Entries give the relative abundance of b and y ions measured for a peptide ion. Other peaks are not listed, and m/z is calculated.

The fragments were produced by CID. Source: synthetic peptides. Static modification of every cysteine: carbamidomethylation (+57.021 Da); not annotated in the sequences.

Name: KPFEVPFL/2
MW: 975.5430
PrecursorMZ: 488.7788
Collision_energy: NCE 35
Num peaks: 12
226.15 6 b2
279.17 11 y2
349.70 23 b6++
373.22 2 b3
376.22 87 y3
423.23 15 b7++
475.29 21 y4
502.27 16 b4
601.33 100 b5
698.39 12 b6
751.40 6 y6
845.46 88 b7

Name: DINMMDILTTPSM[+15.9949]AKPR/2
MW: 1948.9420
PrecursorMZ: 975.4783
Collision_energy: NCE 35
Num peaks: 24
343.16 8 b3
471.30 3 y4
474.20 10 b4
605.24 8 b5
615.85 5 y11++
673.36 5 y12++
705.37 3 y6
720.27 21 b6
738.88 36 y13++
802.42 100 y7
804.40 8 y14++
833.35 33 b7
839.90 18 b15++
861.42 13 y15++
903.47 62 y8
917.96 21 y16++
946.44 23 b8
1004.52 92 y9
1047.48 15 b9
1117.60 85 y10
1148.53 8 b10
1230.69 36 y11
1345.71 28 y12
1476.75 15 y13

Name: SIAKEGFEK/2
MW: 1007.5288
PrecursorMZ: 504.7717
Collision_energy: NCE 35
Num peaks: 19
147.11 2 y1
201.12 17 b2
240.63 1 y4++
272.16 3 b3
276.16 4 y2
369.20 5 y6++
400.26 4 b4
404.71 84 y7++
423.22 10 y3
431.72 1 b8++
461.26 31 y8++
480.25 29 y4
529.30 7 b5
586.32 14 b6
609.29 34 y5
733.39 4 b7
737.38 27 y6
808.42 100 y7
862.43 14 b8

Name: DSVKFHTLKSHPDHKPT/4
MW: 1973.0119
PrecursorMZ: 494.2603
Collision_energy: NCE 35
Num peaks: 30
203.07 7 b2
217.12 22 y2
241.64 4 y4++
345.21 7 y3
347.68 96 y6++
357.68 7 b6++
408.21 11 b7++
416.21 7 y7++
420.89 19 y11+++
427.56 7 b11+++
459.73 7 y8++
459.91 52 b12+++
464.75 52 b8++
482.27 63 y4
515.60 7 y13+++
523.77 11 y9++
543.94 7 b14+++
558.30 26 y14+++
577.30 11 b5
580.31 56 y10++
586.64 41 b15+++
591.32 26 y15+++
597.30 7 y5
618.99 15 b16+++
620.34 4 y16+++
630.84 11 y11++
640.84 100 b11++
694.35 7 y6
714.36 7 b6
815.40 4 b7

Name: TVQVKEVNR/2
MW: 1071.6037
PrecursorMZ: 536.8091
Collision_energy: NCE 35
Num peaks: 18
175.12 4 y1
201.12 9 b2
289.16 4 y2
323.19 1 y5++
329.18 21 b3
372.72 1 y6++
388.23 13 y3
428.25 100 b4
436.75 31 y7++
449.75 3 b8++
486.29 9 y8++
517.27 26 y4
645.37 35 y5
685.39 4 b6
744.44 29 y6
784.46 3 b7
872.49 22 y7
898.50 2 b8

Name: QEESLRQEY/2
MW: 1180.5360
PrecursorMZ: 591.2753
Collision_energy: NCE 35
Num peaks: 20
182.08 15 y1
258.11 6 b2
311.12 4 y2
354.69 1 y5++
372.19 2 b6++
387.15 6 b3
398.20 2 y6++
436.22 11 b7++
439.18 14 y3
462.72 6 y7++
474.18 5 b4
500.74 100 b8++
527.25 5 y8++
595.28 3 y4
708.37 8 y5
743.37 6 b6
795.40 14 y6
871.43 16 b7
924.44 8 y7
1000.47 7 b8

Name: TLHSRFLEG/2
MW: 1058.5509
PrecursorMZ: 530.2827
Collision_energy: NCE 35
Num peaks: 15
205.08 1 y2
215.14 2 b2
352.20 7 b3
371.70 3 b6++
423.22 100 y7++
428.25 14 b7++
465.23 2 y4
479.76 7 y8++
492.77 45 b8++
595.33 2 b5
621.34 2 y5
708.37 16 y6
742.40 3 b6
845.43 11 y7
855.48 8 b7

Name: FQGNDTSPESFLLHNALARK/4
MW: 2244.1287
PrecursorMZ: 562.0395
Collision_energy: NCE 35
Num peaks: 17
276.13 5 b2
394.91 1 y10+++
461.78 2 y8++
499.28 100 y13+++
518.32 3 y9++
528.29 12 y14+++
591.86 4 y10++
635.37 10 y11++
657.34 15 y18+++
663.27 3 b6
699.90 3 y12++
700.35 4 b19+++
748.42 55 y13++
750.31 10 b7
791.94 10 y14++
842.46 2 y15++
899.98 2 y16++

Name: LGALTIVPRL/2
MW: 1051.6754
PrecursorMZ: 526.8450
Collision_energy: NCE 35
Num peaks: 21
171.11 5 b2
242.15 18 b3
288.20 2 y2
299.21 1 y5++
349.73 3 y6++
355.23 22 b4
385.26 58 y3
406.27 3 y7++
441.79 4 y8++
456.28 32 b5
461.30 11 b9++
470.30 9 y9++
484.32 94 y4
569.37 27 b6
597.41 80 y5
668.43 22 b7
698.46 100 y6
765.49 2 b8
811.54 14 y7
882.58 3 y8
939.60 3 y9

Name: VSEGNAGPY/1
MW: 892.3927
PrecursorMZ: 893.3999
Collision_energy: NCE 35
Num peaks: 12
279.13 32 y2
336.16 21 y3
373.17 4 b4
407.19 19 y4
487.21 32 b5
521.24 17 y5
558.25 92 b6
578.26 62 y6
615.27 89 b7
707.30 100 y7
712.33 23 b8
794.33 23 y8

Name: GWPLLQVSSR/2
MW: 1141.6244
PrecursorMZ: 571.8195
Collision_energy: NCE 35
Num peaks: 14
244.11 7 b2
262.15 3 y2
341.16 2 b3
349.18 4 y3
448.25 4 y4
450.27 100 y8++
454.24 3 b4
543.31 4 y9++
689.39 5 y6
695.39 2 b6
794.46 4 b7
802.48 2 y7
881.49 5 b8
899.53 20 y8